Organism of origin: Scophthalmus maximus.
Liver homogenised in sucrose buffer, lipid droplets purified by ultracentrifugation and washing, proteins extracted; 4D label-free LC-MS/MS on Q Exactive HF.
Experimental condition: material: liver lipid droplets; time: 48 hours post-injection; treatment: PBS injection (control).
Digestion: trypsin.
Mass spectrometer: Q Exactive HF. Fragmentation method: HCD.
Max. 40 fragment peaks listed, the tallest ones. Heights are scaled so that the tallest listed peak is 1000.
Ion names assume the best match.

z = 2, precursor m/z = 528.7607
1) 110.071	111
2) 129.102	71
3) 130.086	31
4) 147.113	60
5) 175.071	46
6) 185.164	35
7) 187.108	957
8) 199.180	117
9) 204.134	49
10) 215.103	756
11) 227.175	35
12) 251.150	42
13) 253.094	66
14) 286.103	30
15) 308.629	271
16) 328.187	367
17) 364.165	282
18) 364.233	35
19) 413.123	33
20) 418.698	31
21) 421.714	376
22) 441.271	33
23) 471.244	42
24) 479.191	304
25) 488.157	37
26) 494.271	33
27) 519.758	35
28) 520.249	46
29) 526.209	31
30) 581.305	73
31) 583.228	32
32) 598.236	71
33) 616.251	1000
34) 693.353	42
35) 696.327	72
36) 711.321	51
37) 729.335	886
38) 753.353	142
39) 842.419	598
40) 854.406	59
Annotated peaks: {"immonium H": 110.071, "y1-H2O": 129.102, "y1-NH3": 130.086, "y1": 147.113, "a2": 187.108, "int. II-CO": 199.180, "y2": 204.134, "b2": 215.103, "int. II": 227.175, "int. IH": 251.150, "int. HD": 253.094, "y5++": 308.629, "b3": 328.187, "y3": 364.165, "int. IIH": 364.233, "int. HDC(cam)": 413.123, "y7++": 421.714, "b4": 441.271, "y8++": 471.244, "y4": 479.191, "precursor-H2O++": 519.758, "precursor-NH3++": 520.249, "int. IHDC(cam)": 526.209, "y5-H2O": 598.236, "y5": 616.251, "b6": 693.353, "y6-H2O": 711.321, "y6": 729.335, "y7": 842.419}
Suggested sequence: DVIIHDC(cam)GK, probability 99%
Mods: carbamidomethylation on C7; Molecular formula: C44H73N13O15S; Calculated mass: 1055.5070 Da; Precursor mass error: -0.1 ppm; Matched intensity: 92%; Bonds covered: 8 of 8; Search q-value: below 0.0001; Measured neutral mass: 1055.507 Da